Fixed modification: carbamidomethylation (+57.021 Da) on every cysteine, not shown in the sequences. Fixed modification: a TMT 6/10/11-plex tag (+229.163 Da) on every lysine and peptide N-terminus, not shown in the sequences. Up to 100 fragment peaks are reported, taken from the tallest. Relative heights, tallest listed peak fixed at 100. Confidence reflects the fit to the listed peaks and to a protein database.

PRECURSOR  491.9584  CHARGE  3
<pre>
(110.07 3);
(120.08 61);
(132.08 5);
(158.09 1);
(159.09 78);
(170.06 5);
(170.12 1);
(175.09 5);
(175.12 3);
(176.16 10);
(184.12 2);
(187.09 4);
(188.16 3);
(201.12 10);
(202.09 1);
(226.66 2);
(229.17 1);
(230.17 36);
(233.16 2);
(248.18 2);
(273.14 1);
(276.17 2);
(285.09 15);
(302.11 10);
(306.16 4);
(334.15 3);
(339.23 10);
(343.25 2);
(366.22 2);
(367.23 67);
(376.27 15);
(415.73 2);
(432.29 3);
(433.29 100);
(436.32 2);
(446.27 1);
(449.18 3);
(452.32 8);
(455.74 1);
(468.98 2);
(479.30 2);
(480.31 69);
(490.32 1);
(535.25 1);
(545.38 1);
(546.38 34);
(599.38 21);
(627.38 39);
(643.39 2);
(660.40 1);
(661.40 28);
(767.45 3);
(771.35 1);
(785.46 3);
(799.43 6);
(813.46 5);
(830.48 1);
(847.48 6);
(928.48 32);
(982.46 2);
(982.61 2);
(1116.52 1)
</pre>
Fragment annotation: 376.27 is y(1), 433.29 is y(2), 546.38 is y(3), 661.40 is y(4), 847.48 is y(5), 367.23 is b(1), 184.12 is b(1) 2+, 480.31 is b(2), 627.38 is b(3), 813.46 is b(4), 928.48 is b(5), 643.39 is y(4)-H2O, 415.73 is y(5)-NH3 2+, 455.74 is b(5)-H2O 2+, 339.23 is a(1), 452.32 is a(2), 599.38 is a(3), 785.46 is a(4), 302.11 is internal WD, 306.16 is internal FW-CO, 334.15 is internal FW, 449.18 is internal FWD, 110.07 is imm. H, 120.08 is imm. F, 159.09 is imm. W, 230.17 is cleaved tag
Match: HLFWDIGK
Reliability: 0.99
Mods: only the fixed ones | Mass error: -0.8 ppm | Share of listed intensity explained: 86% | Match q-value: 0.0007 | From protein: Uncharacterized protein (NEMVEDRAFT_v1g244414, A7SD28) | Taxon: Nematostella vectensis | Stretches of unproven order: none

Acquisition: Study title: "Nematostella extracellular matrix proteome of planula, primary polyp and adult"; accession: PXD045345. The biological source of the sample is Nematostella vectensis. Sample conditions: material: decellularized mesoglea (extracellular matrix). Proteins were digested with trypsin. Spectrometer: Q Exactive.